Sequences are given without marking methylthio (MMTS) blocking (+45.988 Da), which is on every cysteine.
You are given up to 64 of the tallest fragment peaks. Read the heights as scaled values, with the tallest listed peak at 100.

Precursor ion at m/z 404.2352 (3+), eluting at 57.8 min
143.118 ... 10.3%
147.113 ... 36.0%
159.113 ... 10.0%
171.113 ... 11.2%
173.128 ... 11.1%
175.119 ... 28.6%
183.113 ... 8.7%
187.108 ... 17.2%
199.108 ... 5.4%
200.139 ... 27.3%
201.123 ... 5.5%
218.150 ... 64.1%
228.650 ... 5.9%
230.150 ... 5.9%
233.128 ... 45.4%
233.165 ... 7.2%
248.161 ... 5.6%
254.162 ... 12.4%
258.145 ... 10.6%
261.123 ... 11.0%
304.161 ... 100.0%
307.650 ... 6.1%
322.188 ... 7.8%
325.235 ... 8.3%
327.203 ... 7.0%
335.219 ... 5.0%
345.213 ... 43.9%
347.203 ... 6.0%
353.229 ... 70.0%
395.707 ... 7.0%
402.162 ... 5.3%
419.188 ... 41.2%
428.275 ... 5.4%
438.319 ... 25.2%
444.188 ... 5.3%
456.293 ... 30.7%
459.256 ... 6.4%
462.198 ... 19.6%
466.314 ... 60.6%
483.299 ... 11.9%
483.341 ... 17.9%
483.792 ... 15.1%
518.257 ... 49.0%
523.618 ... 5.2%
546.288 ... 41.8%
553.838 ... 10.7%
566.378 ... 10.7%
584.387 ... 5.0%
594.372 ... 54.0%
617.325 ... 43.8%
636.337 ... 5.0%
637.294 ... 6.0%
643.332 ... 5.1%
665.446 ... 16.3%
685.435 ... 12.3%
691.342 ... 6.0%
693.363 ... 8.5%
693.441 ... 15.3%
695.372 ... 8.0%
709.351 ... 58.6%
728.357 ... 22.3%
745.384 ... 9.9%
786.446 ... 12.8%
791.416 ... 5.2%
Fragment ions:
| m/z | ion |
|---|---|
| 175.119 | y1 +R |
| 304.161 | y2 +E |
| 419.188 | y3 +D |
| 518.257 | y4 +V |
| 617.325 | y5 +V |
| 745.384 | y6 +Q |
| 254.162 | b2 +RP |
| 353.229 | b3 +V |
| 466.314 | b4 +I |
| 594.372 | b5 +Q |
| 693.441 | b6 +V |
| 402.162 | y3-NH3 |
| 728.357 | y6-NH3 |
| 335.219 | b3-H2O |
| 325.235 | a3 |
| 438.319 | a4 |
| 566.378 | a5 |
| 665.446 | a6 |
| 327.203 | internal-QVV |
Suggested sequence: RPVIQVVDER (0.99)
PTMs: none
Molecular formula: C52H91N17O16
Monoisotopic mass: 1209.6830 Da
Mass error: +0.7 ppm
Share of listed intensity explained: 47%
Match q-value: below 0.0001
Protein match: Kinesin-like protein KIF18B (Kif18b, Q6PFD6)
Species: Mus musculus
Residues whose order the peaks leave open: R1-P2

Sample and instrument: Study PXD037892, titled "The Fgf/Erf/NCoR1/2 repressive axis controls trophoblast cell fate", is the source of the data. The sample comes from Mus musculus. Recorded for this sample: strain: TSGFP trophoblast stem cell line; material: trophoblast stem cells; genotype: Tbl1x-3xFlag overexpression; treatment: PD0325901; dose: 3 µM; extract: anti-FLAG co-immunoprecipitation of nuclear extract, on-bead digest; method: Orbitrap Fusion Lumos. The proteins were cleaved with trypsin. Fragmented using HCD.